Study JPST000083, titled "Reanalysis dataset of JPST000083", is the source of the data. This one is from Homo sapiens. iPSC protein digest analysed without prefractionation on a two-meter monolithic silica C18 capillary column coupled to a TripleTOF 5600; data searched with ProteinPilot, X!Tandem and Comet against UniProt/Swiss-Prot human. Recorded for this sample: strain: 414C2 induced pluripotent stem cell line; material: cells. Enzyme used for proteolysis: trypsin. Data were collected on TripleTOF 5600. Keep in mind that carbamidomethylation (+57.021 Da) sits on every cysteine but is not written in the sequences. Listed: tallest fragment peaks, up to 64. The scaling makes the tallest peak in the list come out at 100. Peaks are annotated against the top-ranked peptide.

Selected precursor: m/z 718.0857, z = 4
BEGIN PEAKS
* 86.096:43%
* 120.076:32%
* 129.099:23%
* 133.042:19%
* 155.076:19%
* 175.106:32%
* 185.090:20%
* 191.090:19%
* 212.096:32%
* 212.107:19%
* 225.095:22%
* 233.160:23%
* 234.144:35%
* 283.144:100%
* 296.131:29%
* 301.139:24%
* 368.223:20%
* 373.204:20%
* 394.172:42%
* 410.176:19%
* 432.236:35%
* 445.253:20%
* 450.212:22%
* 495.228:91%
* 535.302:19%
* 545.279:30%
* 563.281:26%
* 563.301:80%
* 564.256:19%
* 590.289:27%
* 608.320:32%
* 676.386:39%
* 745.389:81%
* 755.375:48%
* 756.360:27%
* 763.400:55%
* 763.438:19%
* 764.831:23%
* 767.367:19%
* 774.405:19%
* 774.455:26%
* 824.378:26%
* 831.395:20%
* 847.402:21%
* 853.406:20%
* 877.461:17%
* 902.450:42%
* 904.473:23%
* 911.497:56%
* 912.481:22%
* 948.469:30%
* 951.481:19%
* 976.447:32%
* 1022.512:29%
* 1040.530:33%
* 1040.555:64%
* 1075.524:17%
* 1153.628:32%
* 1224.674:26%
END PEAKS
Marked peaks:
- 86.096: imm(L/I)
- 133.042: imm(C(cam))
- 225.095: b2
- 234.144: y2
- 296.131: b3
- 373.204: b8-H2O^2+
- 394.172: y3
- 450.212: b5
- 495.228: y4
- 535.302: a6
- 545.279: b6-H2O
- 563.301: b6
- 590.289: y5-H2O
- 676.386: b7
- 745.389: b8-H2O
- 755.375: y6
- 763.400: b8
- 831.395: b18-H2O^2+
- 902.450: y7
Suggested sequence: HSAPGLLSMANSGPSTNGCQFFITCSK - strong, 90%
Modifications: only the fixed ones; Theoretical neutral mass: 2868.2993 Da; Precursor mass error: +5.0 ppm; Bonds covered: 11 of 26; Protein: Peptidyl-prolyl cis-trans isomerase H (PPIH, O43447); Protein positions: 104-130; Organism: Homo sapiens; Neutral mass: 2868.314 Da; Order taken from the database: H1-S2, P4-G5, M9-Q20, F22-I23, S26-K27